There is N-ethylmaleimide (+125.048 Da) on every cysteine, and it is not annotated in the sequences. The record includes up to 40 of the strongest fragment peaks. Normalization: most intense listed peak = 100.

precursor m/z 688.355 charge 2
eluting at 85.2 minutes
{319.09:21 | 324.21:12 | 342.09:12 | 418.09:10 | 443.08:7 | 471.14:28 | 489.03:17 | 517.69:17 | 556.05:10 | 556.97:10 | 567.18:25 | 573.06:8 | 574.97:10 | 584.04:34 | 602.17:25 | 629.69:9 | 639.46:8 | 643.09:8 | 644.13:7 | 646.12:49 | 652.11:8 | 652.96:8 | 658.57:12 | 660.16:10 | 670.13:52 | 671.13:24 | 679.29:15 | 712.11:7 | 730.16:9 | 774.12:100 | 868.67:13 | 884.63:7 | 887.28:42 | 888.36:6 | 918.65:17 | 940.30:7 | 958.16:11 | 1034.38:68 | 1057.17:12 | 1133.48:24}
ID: EIVFIQCVGSR - 99%
Modified residues: only the fixed ones | Elemental formula: C61H98N16O18S | Monoisotopic mass: 1374.6966 Da | Bond coverage: 7 of 10 | Neutral mass: 1374.695 Da | Order not shown by the fragments: E1-I2, G9-R11
Assigned peaks: y3 = 319.09, b3 = 342.09, y4 = 418.09, b4-H2O = 471.14, b4 = 489.03, y8 2+ = 517.69, y9 2+ = 567.18, b5 = 602.17, y5 = 646.12, prec-H2O 2+ = 679.29, b6-H2O = 712.11, b6 = 730.16, y6 = 774.12, y7 = 887.28, y7 isotope = 888.36, b7-H2O = 940.30, y8 = 1034.38, y9 = 1133.48

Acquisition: Digest: trypsin. MS instrument: Orbitrap Fusion Lumos | fragmentation: CID. Fragment tolerance: 0.5 m/z.